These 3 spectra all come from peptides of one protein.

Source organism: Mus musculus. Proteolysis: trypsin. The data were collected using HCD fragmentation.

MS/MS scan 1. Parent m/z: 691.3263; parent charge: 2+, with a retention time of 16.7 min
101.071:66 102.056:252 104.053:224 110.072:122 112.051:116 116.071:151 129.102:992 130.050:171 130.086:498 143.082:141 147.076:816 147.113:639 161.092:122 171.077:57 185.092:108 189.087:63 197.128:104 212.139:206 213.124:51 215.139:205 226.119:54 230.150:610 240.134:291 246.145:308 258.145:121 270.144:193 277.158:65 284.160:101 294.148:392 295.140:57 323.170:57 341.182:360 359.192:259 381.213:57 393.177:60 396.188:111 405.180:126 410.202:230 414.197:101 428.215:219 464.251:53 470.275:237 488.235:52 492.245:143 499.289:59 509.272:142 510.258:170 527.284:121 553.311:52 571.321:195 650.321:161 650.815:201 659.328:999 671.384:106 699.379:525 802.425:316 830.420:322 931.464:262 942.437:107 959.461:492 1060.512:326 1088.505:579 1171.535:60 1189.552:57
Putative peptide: RALETQMEEM[Oxidation]K, 99%
Labelled peaks: y1 = 147.113, y2 = 294.148, b4 = 470.275, b5 = 571.321, b6 = 699.379, b7 = 830.420, b8 = 959.461, b9 = 1088.505, y1-H2O = 129.102, y1-NH3 = 130.086, y2-CH4SO = 230.150, y3-CH4SO = 359.192, y3-H2O = 405.180, y4-CH4SO = 488.235, b5-H2O = 553.311, b5-H2O++ = 277.158, b8-NH3 = 942.437, b10-CH4SO = 1171.535, a6 = 671.384, a7 = 802.425, a8 = 931.464, a9 = 1060.512, prec-CH4SO++ = 659.328, imm Q = 101.071, imm E = 102.056, imm M = 104.053

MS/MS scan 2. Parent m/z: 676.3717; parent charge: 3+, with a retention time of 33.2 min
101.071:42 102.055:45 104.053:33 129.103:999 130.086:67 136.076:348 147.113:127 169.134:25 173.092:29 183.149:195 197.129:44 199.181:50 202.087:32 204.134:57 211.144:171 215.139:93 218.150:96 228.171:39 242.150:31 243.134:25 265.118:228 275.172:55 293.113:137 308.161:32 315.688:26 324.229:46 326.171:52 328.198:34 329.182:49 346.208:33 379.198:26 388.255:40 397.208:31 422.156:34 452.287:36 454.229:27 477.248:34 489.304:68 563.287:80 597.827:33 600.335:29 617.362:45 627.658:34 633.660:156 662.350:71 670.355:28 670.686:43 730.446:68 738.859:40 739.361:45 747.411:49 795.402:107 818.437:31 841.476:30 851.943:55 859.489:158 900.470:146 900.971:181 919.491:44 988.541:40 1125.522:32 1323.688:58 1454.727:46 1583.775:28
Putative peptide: VKPLLQVTRQEEEMQAK, 99%
Labelled peaks: y1 = 147.113, y2 = 218.150, y3 = 346.208, y4 = 477.248, y12++ = 738.859, y13++ = 795.402, y14++ = 851.943, y15++ = 900.470, b2 = 228.171, y1-H2O = 129.103, y1-NH3 = 130.086, y3-H2O = 328.198, y3-NH3 = 329.182, b2-NH3 = 211.144, int. PLL = 324.229, int. PLLQ = 452.287, imm Q = 101.071, imm E = 102.055, imm M = 104.053, y12++ 13C = 739.361, y15++ 13C = 900.971

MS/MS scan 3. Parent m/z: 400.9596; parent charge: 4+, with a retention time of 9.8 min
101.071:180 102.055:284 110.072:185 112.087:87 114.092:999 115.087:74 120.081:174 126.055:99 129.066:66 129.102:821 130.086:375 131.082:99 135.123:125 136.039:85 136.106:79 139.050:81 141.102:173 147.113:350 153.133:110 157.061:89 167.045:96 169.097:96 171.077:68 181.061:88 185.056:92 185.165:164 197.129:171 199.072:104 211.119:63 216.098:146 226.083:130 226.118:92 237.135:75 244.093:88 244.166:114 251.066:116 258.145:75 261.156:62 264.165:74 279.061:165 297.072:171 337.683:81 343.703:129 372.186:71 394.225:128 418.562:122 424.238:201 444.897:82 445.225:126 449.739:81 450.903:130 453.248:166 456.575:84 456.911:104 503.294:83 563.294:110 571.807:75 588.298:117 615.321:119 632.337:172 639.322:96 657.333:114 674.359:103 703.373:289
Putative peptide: NESARQQLERQNK, 99%
Labelled peaks: y1 = 147.113, y2 = 261.156, y2++ = 131.082, y5 = 674.359, y5++ = 337.683, y6++ = 394.225, y10+++ = 424.238, y11+++ = 453.248, b2 = 244.093, y1-H2O = 129.102, y1-NH3 = 130.086, y3-NH3 = 372.186, y5-NH3 = 657.333, y7-NH3++ = 449.739, b2-H2O = 226.083, a2 = 216.098, imm Q = 101.071, imm E = 102.055, imm R-NH3 = 112.087

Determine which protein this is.
Myosin-11 (Myh11, O08638).